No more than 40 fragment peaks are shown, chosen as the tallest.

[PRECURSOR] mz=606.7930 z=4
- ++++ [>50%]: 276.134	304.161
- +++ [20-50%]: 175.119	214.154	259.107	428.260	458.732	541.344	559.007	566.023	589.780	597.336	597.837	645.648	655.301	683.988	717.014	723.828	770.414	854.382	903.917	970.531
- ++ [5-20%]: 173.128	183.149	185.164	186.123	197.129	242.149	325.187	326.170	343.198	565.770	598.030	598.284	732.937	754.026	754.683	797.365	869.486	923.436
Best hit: FQVDKVNFHMFDVGGQRDER
Match confidence: 99%
PTMs: none; Elemental formula: C106H158N32O32S; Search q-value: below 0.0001; Neutral mass: 2423.143 Da; Order not shown by the fragments: F1-Q2, F11-D12, V13-D18
Peaks accounted for:
- y1, 175.12
- b2-NH3, 259.11
- b2, 276.13
- y2, 304.16
- VDK internal, 343.20
- y8^2, 458.73
- y10^2, 589.78
- y16^3, 645.65
- y11^2, 655.30
- y17^3, 683.99
- y18^3, 717.01
- y12^2, 723.83
- y13^2, 797.37
- y14^2, 854.38
- y15^2, 903.92

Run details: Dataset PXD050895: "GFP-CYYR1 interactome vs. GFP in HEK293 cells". The sample comes from Homo sapiens. Conditions of this sample: strain: HEK293; material: cell lysate; extract: GFP-Trap affinity pull-down. Enzyme: trypsin. Tandem mass spectra were obtained on Q Exactive HF-X by means of HCD fragmentation.